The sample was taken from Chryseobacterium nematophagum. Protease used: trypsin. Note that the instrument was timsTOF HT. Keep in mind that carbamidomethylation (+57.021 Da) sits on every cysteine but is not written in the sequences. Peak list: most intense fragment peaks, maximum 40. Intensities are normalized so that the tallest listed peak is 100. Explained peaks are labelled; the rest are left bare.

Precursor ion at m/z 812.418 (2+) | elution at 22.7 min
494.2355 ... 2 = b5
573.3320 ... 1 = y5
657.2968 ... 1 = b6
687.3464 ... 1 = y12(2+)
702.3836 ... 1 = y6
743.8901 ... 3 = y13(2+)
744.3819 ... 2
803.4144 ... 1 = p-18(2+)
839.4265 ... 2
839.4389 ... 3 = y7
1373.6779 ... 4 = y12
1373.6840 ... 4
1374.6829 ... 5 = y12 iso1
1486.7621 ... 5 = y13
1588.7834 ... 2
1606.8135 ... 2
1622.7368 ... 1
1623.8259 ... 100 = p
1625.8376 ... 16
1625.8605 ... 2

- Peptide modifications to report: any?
  Nope.

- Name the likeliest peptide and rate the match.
  HLGADYKHELVGER (0.99)

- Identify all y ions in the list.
  y5, y6, y7, y12 and y13.